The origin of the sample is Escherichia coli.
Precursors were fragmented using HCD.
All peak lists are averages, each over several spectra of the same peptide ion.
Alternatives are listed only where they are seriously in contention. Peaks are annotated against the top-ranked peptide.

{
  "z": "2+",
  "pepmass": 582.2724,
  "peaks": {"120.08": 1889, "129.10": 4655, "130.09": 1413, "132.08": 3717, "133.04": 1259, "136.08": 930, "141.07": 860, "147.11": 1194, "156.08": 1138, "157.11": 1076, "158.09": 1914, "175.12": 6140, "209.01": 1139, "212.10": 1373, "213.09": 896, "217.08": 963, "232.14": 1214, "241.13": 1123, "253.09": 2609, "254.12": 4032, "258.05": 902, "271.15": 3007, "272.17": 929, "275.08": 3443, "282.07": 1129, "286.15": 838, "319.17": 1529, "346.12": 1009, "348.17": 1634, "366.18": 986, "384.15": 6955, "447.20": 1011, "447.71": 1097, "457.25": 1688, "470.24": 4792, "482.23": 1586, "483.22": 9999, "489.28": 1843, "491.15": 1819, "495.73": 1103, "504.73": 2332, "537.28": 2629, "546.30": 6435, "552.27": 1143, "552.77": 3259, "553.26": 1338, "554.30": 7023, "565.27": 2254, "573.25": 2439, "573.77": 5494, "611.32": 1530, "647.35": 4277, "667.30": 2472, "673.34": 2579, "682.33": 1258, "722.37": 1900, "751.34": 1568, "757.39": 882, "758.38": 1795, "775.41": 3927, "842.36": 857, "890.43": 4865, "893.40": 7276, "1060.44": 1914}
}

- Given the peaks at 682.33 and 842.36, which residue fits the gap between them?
  It works out to 160.03, which fits cysteine (C) with carbamidomethylation (residue mass 160.03).

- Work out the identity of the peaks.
  y1	175.12
y4	553.26
y6	667.30
y8	893.40
y8 2+	447.20
b2	271.15
b7	682.33
b8	842.36
y1-H2O	157.11
y1-NH3	158.09
b2-NH3	254.12
prec-NH3 2+	573.77
int(GGAC(cam))	346.12
imm F	120.08
imm C(cam)	133.04
y8 2+ isotope	447.71

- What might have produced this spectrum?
  NRPEGGAC(cam)FR
How sure: 99%
Other contenders: n/a

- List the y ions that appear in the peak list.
  y1, y4, y6 and y8.